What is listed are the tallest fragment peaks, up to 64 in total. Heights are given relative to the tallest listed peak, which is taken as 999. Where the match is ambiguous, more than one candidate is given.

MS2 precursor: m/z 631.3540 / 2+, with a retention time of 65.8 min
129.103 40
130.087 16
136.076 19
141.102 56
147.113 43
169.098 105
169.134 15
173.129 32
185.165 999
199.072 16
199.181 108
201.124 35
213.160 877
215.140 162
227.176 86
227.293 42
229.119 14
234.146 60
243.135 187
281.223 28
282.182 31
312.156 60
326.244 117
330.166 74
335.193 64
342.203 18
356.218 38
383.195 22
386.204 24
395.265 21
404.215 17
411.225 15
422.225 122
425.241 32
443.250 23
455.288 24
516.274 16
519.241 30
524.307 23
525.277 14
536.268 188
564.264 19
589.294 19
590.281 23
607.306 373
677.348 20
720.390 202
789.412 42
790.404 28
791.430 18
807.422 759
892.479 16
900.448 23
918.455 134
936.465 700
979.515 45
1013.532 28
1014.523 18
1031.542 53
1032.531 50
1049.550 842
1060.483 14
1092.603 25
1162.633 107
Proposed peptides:
1. VLLESLANSTSK 0.99
Modified residues: none
Intensity explained: 91%
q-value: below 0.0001
Precursor neutral mass: 1260.693 Da
Annotated peaks: 147.113 -> y1+ | 234.146 -> y2+ | 335.193 -> y3+ | 422.225 -> y4+ | 536.268 -> y5+ | 607.306 -> y6+ | 720.390 -> y7+ | 807.422 -> y8+ | 404.215 -> y8++ | 936.465 -> y9+ | 1049.550 -> y10+ | 525.277 -> y10++ | 1162.633 -> y11+ | 213.160 -> b2+ | 326.244 -> b3+ | 455.288 -> b4+ | 129.103 -> y1-H2O+ | 130.087 -> y1-NH3+ | 519.241 -> y5-NH3+ | 589.294 -> y6-H2O+ | 590.281 -> y6-NH3+ | 789.412 -> y8-H2O+ | 918.455 -> y9-H2O+ | 1031.542 -> y10-H2O+ | 1032.531 -> y10-NH3+ | 516.274 -> y10-H2O++ | 524.307 -> b5-H2O+ | 185.165 -> a2+ | 173.129 -> internal SL-CO | 199.181 -> internal LL-CO | 201.124 -> internal SL | 215.140 -> internal LE-CO | 227.176 -> internal LL | 243.135 -> internal LE | 312.156 -> internal LES-H2O | 330.166 -> internal LES | 356.218 -> internal LLE | 386.204 -> internal SLAN | 443.250 -> internal LLES

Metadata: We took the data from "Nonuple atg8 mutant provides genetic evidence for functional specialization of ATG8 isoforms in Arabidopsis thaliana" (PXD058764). Organism of origin: Arabidopsis thaliana. The sample: strain: Col-0; material: seedlings, 7-day-old; extract: streptavidin pull-down of biotinylated proteins, on-bead trypsin digest. The peptides result from digestion with trypsin. How were the spectra acquired? On Orbitrap Exploris 480, using HCD.